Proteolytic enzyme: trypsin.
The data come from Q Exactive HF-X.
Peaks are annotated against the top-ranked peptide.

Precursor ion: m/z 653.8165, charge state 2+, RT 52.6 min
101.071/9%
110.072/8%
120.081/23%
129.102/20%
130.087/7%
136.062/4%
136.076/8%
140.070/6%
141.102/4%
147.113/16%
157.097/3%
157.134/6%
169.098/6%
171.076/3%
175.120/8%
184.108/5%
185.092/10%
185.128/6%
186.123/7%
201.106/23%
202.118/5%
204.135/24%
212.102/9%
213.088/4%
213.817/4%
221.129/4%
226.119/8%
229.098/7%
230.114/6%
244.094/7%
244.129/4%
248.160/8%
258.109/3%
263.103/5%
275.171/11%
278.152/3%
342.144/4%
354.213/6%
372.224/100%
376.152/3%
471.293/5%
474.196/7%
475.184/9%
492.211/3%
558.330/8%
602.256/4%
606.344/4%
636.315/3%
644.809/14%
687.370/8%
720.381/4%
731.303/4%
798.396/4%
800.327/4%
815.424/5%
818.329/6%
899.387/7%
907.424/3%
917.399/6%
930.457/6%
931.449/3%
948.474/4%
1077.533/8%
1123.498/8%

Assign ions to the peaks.
y1 +K 147.113, y2 +G 204.135, y3 +A 275.171, y4 +P 372.224, y5 +V 471.293, y6 +S 558.330, y7 +E 687.370, y8 +Q 815.424, y9 +D 930.457, y10 +F 1077.533, b2 +QT 230.114, b4 +FD 492.211, y1-H2O 129.102, y1-NH3 130.087, y2-H2O 186.123, y4-H2O 354.213, y8-NH3 798.396, b2-H2O 212.102, b2-NH3 213.088, b4-H2O 474.196, b4-NH3 475.184, b5-H2O 602.256, b6-H2O 731.303, b7-H2O 818.329, b8-H2O 917.399, a1 101.071, a2 202.118, p-H2O++ 644.809, int PA-CO 141.102, int PA 169.098, int PAG 226.119, int DQ 244.094, int QE 258.109, int FD 263.103, immonium F 120.081

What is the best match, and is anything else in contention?
1. QTFDQESVPAGK (99%)

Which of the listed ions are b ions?
b2 and b4.

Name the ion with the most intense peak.
At m/z 372.224: y4, corresponding to the last 4 residues (PAGK), charge 1+.

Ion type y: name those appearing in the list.
y1, y2, y3, y4, y5, y6, y7, y8, y9 and y10.